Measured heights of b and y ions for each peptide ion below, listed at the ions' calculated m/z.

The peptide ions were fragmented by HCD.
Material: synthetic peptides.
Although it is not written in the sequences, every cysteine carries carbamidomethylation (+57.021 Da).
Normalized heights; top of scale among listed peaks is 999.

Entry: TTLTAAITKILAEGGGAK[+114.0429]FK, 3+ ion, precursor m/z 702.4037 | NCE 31
[
147.1128 60 y1+
203.1026 390 b2+
294.1812 110 y2+
316.1867 80 b3+
361.2032 30 y6++
389.7140 70 y7++
417.2344 150 b4+
451.2713 70 b9++
454.2352 30 y8++
488.2715 40 b5+
489.7538 40 y9++
507.8133 50 b10++
536.3191 100 y3+
546.2958 20 y10++
559.3086 110 b6+
607.3562 50 y4+
664.3777 140 y5+
666.8853 110 y12++
672.3926 90 b7+
717.4092 350 y13++
721.3992 250 y6+
773.4404 40 b8+
773.9512 320 y14++
778.4206 699 y7+
809.4698 709 y15++
844.9883 649 y16++
895.5121 999 y17++
901.5353 80 b9+
907.4632 400 y8+
952.0542 589 y18++
978.5003 599 y9+
1002.5781 50 y19++
1014.6194 210 b10+
1091.5844 270 y10+
1127.7035 70 b11+
1198.7406 30 b12+
1204.6685 110 y11+
1332.7634 30 y12+
1433.8110 30 y13+
]

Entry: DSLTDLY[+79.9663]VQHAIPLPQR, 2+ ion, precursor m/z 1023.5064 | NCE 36
[
175.1190 190 y1+
203.0663 40 b2+
303.1775 110 y2+
316.1503 20 b3+
400.2303 290 y3+
417.1980 50 b4+
513.3143 60 y4+
532.2249 70 b5+
610.3671 999 y5+
645.3090 20 b6+
723.4512 240 y6+
757.8976 40 y12++
794.4883 310 y7+
888.3387 20 b7+
931.5472 320 y8+
1059.6058 240 y9+
1158.6742 180 y10+
1252.5245 60 b10+
1401.7039 90 y11+
1514.7880 20 y12+
]

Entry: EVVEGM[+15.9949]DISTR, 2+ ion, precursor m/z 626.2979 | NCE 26
[
175.1190 60 y1+
229.1183 719 b2+
276.1666 80 y2+
328.1867 170 b3+
363.1987 390 y3+
369.6762 10 y6++
398.1869 30 y7++
457.2293 70 b4+
462.7082 120 y8++
476.2827 110 y4+
512.2424 669 y9++
514.2507 10 b5+
561.7766 30 y10++
591.3097 220 y5+
661.2861 20 b6+
738.3451 140 y6+
795.3665 999 y7+
889.3972 20 b8+
924.4091 979 y8+
1023.4775 609 y9+
]

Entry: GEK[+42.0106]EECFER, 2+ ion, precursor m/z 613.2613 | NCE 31
[
175.1190 160 y1+
187.0713 140 b2+
304.1616 100 y2+
357.1768 280 b3+
451.2299 130 y3+
486.2195 40 b4+
520.2293 320 y7++
611.2606 340 y4+
740.3032 699 y5+
869.3458 999 y6+
1039.4513 360 y7+
]

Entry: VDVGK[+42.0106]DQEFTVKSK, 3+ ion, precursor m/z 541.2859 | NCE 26
[
147.1128 10 y1+
215.1026 260 b2+
234.1448 60 y2+
314.1711 30 b3+
355.2158 30 y6++
362.2398 70 y3+
461.3082 30 y4+
483.7664 10 y8++
541.2798 330 y9++
562.3559 80 y5+
626.3326 90 y10++
654.8433 719 y11++
704.3776 999 y12++
709.4243 90 y6+
761.8910 859 y13++
838.4669 50 y7+
913.4261 30 b8+
966.5255 40 y8+
1081.5524 70 y9+
]

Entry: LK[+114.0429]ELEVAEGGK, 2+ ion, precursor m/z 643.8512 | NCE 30
[
147.1128 70 y1+
204.1343 50 y2+
261.1557 250 y3+
356.2292 230 b2+
390.1983 130 y4+
461.2354 210 y5+
485.2718 200 b3+
542.2877 30 b9++
560.3038 160 y6+
598.3559 70 b4+
689.3464 230 y7+
727.3985 70 b5+
802.4305 400 y8+
826.4669 60 b6+
897.5040 40 b7+
931.4731 999 y9+
1026.5466 60 b8+
1083.5681 20 b9+
1140.5895 10 b10+
1173.6110 10 y10+
]

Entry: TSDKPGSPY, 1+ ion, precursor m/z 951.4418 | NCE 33
[
189.0870 40 b2+
279.1339 749 y2+
304.1139 70 b3+
366.1660 150 y3+
432.2089 110 b4+
520.2402 999 y5+
529.2617 80 b5+
586.2831 50 b6+
648.3351 160 y6+
673.3151 410 b7+
763.3621 40 y7+
]

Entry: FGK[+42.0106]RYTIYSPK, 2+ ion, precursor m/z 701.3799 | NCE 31
[
147.1128 180 y1+
244.1656 999 y2+
331.1976 330 y3+
375.2027 30 b3+
398.2110 10 b6++
454.7531 30 b7++
494.2609 80 y4+
531.3038 50 b4+
579.8007 40 b9++
607.3450 20 y5+
627.8457 30 y10++
628.3271 30 b10++
694.3671 10 b5+
708.3926 10 y6+
795.4148 90 b6+
871.4560 40 y7+
908.4988 200 b7+
1027.5571 30 y8+
1071.5621 360 b8+
1158.5942 709 b9+
1254.6841 10 y10+
]

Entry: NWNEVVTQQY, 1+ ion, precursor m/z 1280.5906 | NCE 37
[
182.0812 80 y1+
301.1295 999 b2+
310.1397 60 y2+
415.1725 410 b3+
544.2150 529 b4+
643.2834 70 b5+
]

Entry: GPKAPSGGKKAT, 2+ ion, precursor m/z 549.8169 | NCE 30
[
155.0815 160 b2+
191.1026 20 y2+
283.1765 340 b3+
319.1976 100 y3+
354.2136 999 b4+
373.2138 20 y8++
390.7218 20 b9++
451.2664 10 b5+
454.7693 350 b10++
472.7798 110 y10++
490.2878 579 b11++
504.3140 10 y5+
521.3062 40 y11++
538.2984 10 b6+
561.3355 40 y6+
648.3675 40 y7+
652.3413 30 b8+
745.4203 969 y8+
780.4363 120 b9+
816.4574 330 y9+
908.5312 20 b10+
944.5524 70 y10+
]

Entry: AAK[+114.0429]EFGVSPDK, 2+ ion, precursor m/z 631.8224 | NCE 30
[
143.0815 70 b2+
147.1128 160 y1+
262.1397 110 y2+
359.1925 689 y3+
385.2194 500 b3+
446.2245 849 y4+
514.2620 190 b4+
560.7853 859 y9++
596.3038 310 y10++
602.3144 529 y6+
661.3304 90 b5+
749.3828 849 y7+
817.4203 220 b7+
878.4254 999 y8+
904.4523 160 b8+
1120.5634 250 y9+
]